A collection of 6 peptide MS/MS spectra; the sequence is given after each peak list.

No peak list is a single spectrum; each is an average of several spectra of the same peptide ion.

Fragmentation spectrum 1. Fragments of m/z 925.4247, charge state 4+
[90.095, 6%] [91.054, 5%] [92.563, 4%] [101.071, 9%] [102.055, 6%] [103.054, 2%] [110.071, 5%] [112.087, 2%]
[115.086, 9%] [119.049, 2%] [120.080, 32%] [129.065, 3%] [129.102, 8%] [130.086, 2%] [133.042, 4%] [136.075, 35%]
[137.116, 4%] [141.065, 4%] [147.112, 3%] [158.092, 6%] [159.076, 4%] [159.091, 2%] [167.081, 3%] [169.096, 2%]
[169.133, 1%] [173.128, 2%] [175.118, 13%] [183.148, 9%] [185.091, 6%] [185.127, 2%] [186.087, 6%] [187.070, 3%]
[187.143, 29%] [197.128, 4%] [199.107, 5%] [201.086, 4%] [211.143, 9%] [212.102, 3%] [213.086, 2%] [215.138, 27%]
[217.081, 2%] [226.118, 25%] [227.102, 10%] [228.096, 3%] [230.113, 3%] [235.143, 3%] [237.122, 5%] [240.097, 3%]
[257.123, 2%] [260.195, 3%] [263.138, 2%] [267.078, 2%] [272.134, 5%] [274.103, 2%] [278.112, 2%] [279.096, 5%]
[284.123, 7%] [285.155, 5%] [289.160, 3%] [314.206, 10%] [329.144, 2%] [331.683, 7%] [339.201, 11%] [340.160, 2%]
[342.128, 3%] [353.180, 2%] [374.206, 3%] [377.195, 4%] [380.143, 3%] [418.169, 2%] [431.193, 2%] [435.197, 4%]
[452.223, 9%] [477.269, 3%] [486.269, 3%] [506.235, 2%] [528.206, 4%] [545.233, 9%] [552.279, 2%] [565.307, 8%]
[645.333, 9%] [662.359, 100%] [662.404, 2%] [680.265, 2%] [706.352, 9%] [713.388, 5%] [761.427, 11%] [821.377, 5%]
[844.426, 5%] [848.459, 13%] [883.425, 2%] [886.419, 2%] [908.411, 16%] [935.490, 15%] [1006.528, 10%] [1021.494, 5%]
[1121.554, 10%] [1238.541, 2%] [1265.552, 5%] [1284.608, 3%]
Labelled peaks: 175.12 y1 +R | 377.20 y3 +MA | 506.24 y4 +E | 706.35 y6 +SL | 821.38 y7 +D | 908.41 y8 +S | 1021.49 y9 +I | 1238.54 y11 +GC[Carbamidomethyl] | 186.09 b2 +NA | 285.16 b3 +V | 886.42 b8 | 1265.55 b11 +YTD | 353.18 b7-18^2+ | 435.20 b8-17^2+ | 158.09 a2 | 101.07 imm. Q | 102.06 imm. E | 110.07 imm. H | 112.09 imm. R-17 | 133.04 imm. C(cam) | 136.08 imm. Y
Candidate: NAVMVAHYYTDPEIQQLAEETGGC[Carbamidomethyl]ISDSLEMAR - fairly confident, 90%
Chemical formula: C156H244N42O56S3

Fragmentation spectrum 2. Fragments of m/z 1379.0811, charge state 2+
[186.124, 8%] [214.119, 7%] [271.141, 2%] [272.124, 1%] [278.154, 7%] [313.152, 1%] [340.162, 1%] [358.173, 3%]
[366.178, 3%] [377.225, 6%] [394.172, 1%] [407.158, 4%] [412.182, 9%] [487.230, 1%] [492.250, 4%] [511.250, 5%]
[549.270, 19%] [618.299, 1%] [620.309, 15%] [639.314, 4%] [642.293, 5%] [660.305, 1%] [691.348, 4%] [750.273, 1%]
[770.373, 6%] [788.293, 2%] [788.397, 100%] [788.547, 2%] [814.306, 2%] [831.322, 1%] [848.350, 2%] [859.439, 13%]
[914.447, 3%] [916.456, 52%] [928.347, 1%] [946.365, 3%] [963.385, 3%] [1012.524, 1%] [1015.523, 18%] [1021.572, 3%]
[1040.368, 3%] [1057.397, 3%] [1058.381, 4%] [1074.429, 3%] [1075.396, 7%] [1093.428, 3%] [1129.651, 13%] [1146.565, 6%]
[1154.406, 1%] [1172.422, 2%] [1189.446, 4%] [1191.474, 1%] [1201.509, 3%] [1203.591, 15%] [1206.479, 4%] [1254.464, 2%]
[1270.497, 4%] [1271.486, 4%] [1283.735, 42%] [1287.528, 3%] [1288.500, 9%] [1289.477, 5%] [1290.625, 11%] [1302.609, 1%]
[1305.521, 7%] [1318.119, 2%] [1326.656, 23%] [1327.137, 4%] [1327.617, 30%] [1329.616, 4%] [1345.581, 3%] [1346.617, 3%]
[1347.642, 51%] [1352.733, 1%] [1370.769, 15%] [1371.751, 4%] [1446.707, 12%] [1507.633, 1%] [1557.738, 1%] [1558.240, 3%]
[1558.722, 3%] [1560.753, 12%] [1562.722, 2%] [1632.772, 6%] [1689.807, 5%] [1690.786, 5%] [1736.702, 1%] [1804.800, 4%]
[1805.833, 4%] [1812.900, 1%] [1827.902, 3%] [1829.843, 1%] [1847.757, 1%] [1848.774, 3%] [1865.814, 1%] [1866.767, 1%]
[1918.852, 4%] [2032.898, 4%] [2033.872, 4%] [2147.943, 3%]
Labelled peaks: 278.15 y2 +MK | 377.23 y3 +V | 492.25 y4 +D | 549.27 y5 +G | 214.12 b2 +NV | 271.14 b3 +G | 358.17 b4 +S | 848.35 b8 | 963.39 b9 +D | 1206.48 b11 +EN | 1305.52 b12 +V | 340.16 b4-18 | 487.23 b5-18 | 831.32 b8-17 | 946.37 b9-17 | 1074.43 b10-18 | 1075.40 b10-17 | 1189.45 b11-17 | 1287.53 b12-18 | 1288.50 b12-17 | 186.12 a2
Candidate: NVGSFDNNDENVGSGM[Oxidation]VGAPAC[Carbamidomethyl]GDVMK - fairly confident, 90%
Chemical formula: C110H173N33O44S3

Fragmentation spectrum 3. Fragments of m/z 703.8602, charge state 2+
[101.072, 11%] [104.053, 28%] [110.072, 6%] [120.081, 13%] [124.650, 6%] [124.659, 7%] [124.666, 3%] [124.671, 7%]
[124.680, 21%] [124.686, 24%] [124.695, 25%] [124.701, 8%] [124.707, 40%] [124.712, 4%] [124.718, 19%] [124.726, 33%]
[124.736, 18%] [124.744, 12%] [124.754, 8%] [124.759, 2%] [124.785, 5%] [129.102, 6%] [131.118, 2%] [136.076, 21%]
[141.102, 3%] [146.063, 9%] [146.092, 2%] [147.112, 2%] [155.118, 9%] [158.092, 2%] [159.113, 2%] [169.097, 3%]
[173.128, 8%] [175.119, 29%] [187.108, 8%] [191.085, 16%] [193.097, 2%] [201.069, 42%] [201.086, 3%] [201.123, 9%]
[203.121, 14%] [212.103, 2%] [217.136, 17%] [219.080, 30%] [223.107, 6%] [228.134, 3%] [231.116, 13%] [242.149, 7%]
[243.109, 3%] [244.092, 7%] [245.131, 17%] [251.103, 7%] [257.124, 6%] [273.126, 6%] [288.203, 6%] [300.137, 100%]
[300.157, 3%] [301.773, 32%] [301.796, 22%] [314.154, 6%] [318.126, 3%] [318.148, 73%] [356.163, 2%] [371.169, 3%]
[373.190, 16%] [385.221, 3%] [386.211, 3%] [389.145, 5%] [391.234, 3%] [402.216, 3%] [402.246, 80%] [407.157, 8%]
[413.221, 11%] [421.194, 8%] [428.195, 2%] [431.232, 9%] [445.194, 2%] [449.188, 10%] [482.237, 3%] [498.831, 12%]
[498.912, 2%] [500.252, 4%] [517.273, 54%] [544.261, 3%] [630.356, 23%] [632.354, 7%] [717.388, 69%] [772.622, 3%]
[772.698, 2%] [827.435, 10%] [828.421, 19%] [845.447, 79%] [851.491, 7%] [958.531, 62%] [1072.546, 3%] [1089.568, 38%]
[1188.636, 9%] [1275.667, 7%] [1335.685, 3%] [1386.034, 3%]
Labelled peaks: 175.12 y1 +R | 288.20 y2 +I | 402.25 y3 +N | 517.27 y4 +N[Deamidated] | 630.36 y5 +L | 717.39 y6 +S | 845.45 y7 +Q | 958.53 y8 +L | 1089.57 y9 +M | 1188.64 y10 +V | 1275.67 y11 +S | 219.08 b2 +MS | 318.15 b3 +V | 449.19 b4 +M | 158.09 y1-17 | 385.22 y3-17 | 827.44 y7-18 | 828.42 y7-17 | 1072.55 y9-17 | 201.07 b2-18 | 300.14 b3-18 | 544.26 b5-18 | 191.09 a2 | 421.19 a4 | 159.11 internal SV-28 | 169.10 internal SV-18 | 173.13 internal SL-28 | 187.11 internal SV | 201.12 internal SL | 203.12 internal VM-28 | 217.14 internal ML-28 | 228.13 internal NI | 231.12 internal VM | 242.15 internal LQ | 245.13 internal ML | 373.19 internal MLQ | 431.23 internal SVML | 101.07 imm. Q | 104.05 imm. M
Candidate: MSVMLQSLN[Deamidated]NIR - confident, 98%
Chemical formula: C58H103N17O19S2

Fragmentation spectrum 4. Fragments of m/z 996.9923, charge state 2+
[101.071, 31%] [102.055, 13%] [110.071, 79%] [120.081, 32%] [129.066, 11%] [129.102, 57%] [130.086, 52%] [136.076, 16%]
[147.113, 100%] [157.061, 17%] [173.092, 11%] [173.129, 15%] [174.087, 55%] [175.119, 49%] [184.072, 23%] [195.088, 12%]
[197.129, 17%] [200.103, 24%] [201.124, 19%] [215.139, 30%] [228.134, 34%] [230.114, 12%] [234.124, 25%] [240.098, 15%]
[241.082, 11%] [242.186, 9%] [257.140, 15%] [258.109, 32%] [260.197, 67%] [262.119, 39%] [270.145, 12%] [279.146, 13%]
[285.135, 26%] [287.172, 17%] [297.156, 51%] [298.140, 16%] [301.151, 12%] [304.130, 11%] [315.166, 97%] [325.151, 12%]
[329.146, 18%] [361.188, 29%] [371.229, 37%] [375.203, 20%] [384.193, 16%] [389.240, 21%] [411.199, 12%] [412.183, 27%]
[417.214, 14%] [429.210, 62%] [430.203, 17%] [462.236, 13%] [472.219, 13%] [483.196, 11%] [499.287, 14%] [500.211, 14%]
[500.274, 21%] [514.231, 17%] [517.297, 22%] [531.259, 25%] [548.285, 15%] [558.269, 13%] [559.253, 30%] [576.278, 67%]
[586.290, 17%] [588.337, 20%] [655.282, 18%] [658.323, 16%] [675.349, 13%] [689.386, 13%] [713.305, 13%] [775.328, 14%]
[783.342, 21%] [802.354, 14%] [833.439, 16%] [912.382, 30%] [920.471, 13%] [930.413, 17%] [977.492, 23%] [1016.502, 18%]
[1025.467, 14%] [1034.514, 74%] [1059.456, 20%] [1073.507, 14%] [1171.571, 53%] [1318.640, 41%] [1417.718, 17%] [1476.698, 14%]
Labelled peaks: 147.11 y1 +K | 260.20 y2 +I | 389.24 y3 +E | 517.30 y4 +Q | 588.34 y5 +A | 689.39 y6 +T | 833.44 y8 +GS | 920.47 y9 +S | 977.49 y10 +G | 1034.51 y11 +G | 1171.57 y12 +H | 586.29 y12^2+ | 1318.64 y13 +F | 1417.72 y14 +V | 315.17 b3 +NSL | 429.21 b4 +N | 576.28 b5 +F | 675.35 b6 +V | 1016.50 b9 +FHG | 1476.70 b15 | 129.10 y1-18 | 130.09 y1-17 | 242.19 y2-18 | 371.23 y3-18 | 499.29 y4-18 | 500.27 y4-17 | 184.07 b2-18 | 297.16 b3-18 | 298.14 b3-17 | 411.20 b4-18 | 412.18 b4-17 | 558.27 b5-18 | 559.25 b5-17 | 658.32 b6-17 | 174.09 a2 | 287.17 a3 | 548.29 a5 | 173.09 internal TA | 173.13 internal SL-28 | 195.09 internal HG | 200.10 internal AQ | 201.12 internal SL | 228.13 internal LN | 230.11 internal QE-28 | 234.12 internal NF-28 | 240.10 internal QE-18 | 257.14 internal FH-28 | 258.11 internal QE | 262.12 internal NF | 285.14 internal FH | 301.15 internal TAQ | 329.15 internal AQE | 361.19 internal NFV | 375.20 internal LNF | 462.24 internal SLNF | 101.07 imm. Q | 102.06 imm. E | 110.07 imm. H | 120.08 imm. F
Candidate: NSLNFVFHGGSGSTAQEIK - confident, 99%
Chemical formula: C87H133N25O29

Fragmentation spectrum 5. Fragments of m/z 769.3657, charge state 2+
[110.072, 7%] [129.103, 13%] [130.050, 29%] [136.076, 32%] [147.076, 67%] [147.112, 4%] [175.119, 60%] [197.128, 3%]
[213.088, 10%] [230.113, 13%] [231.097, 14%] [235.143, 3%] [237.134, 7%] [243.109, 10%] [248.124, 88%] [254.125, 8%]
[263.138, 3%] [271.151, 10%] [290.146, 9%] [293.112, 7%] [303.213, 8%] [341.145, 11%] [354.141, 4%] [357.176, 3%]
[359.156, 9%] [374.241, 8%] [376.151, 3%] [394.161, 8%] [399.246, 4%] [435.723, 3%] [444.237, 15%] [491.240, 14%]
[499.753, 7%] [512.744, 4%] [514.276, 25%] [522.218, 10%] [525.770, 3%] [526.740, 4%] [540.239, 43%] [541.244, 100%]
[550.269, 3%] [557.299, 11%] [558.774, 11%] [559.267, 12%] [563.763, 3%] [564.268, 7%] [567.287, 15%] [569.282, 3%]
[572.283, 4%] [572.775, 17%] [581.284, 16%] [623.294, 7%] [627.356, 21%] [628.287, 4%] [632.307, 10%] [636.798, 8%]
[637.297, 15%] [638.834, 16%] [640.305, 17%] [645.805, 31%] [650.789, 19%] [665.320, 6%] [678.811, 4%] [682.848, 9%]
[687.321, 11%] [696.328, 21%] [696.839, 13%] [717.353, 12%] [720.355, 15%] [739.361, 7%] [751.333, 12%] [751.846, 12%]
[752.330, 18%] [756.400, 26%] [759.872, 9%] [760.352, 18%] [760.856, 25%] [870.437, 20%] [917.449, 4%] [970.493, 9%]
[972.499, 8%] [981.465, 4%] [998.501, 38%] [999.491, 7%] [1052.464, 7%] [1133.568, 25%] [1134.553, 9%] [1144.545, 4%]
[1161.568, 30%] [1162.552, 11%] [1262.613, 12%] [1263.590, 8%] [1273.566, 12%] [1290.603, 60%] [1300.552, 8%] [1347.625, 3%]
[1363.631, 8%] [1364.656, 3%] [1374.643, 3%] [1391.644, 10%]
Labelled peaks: 147.08 y1 +Q | 248.12 y2 +T | 271.15 b2 +NR | 399.25 b3 +K | 514.28 b4 +D | 627.36 b5 +I | 756.40 b6 +E | 870.44 b7 +N | 435.72 b7^2+ | 998.50 b8 +Q | 499.75 b8^2+ | 1161.57 b9 +Y | 581.28 b9^2+ | 1290.60 b10 +E | 645.81 b10^2+ | 1391.64 b11 +T | 696.33 b11^2+ | 130.05 y1-17 | 230.11 y2-18 | 231.10 y2-17 | 359.16 y3-18 | 522.22 y4-18 | 254.13 b2-17 | 739.36 b6-17 | 981.47 b8-17 | 491.24 b8-17^2+ | 1144.55 b9-17 | 572.28 b9-18^2+ | 572.78 b9-17^2+ | 1273.57 b10-17 | 636.80 b10-18^2+ | 637.30 b10-17^2+ | 1374.64 b11-17 | 687.32 b11-18^2+ | 970.49 a8 | 1133.57 a9 | 1262.61 a10 | 760.35 parent-18^2+ | 760.86 parent-17^2+ | 243.11 internal NQ | 293.11 internal YE | 357.18 internal IEN | 376.15 internal YET-18 | 394.16 internal YET | 136.08 imm. Y | 696.84 b11^2+ isotope | 999.49 b8 isotope | 1134.55 a9 isotope | 1162.55 b9 isotope
Candidate: NRKDIENQYETQ - confident, 99%
Chemical formula: C63H100N20O25

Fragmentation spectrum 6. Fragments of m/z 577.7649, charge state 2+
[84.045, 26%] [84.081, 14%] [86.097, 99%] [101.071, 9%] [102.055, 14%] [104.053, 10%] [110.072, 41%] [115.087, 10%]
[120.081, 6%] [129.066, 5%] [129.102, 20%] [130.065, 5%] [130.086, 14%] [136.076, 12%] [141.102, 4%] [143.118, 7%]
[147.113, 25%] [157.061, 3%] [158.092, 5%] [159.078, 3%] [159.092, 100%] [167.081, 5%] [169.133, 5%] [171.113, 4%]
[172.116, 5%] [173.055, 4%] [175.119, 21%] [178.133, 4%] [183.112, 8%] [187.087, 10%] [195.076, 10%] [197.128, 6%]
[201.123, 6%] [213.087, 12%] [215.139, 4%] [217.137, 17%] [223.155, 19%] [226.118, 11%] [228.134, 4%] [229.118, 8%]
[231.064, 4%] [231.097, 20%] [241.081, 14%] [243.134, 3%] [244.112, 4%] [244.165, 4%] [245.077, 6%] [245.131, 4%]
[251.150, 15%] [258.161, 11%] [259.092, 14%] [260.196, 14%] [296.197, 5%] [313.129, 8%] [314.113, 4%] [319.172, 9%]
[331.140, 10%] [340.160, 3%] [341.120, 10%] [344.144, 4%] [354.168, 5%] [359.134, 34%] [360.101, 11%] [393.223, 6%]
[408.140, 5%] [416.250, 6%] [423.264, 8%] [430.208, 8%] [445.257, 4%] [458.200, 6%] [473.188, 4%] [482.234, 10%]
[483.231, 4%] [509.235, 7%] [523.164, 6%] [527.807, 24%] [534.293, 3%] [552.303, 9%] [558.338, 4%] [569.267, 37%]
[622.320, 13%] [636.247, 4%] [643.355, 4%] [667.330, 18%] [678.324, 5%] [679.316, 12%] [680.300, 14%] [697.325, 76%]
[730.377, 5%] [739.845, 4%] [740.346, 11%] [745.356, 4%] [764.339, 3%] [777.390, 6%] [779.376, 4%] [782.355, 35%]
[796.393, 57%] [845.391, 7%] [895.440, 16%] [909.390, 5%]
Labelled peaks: 175.12 y1 +R | 319.17 y3 +GS | 482.23 y4 +Y | 569.27 y5 +S | 697.33 y6 +Q | 796.39 y7 +V | 173.06 b2 +N[Deamidated]G | 359.13 b3 +W | 458.20 b4 +V | 158.09 y1-17 | 679.32 y6-18 | 680.30 y6-17 | 340.16 y6-18^2+ | 483.23 y8-17^2+ | 341.12 b3-18 | 331.14 a3 | 430.21 a4 | 84.05 imm. Q-17 | 101.07 imm. Q | 136.08 imm. Y | 159.09 imm. W
Candidate: N[Deamidated]GWVQSYGSR - confident, 99%
Chemical formula: C50H71N15O17

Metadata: Species: Escherichia coli. The fragmentation method was HCD.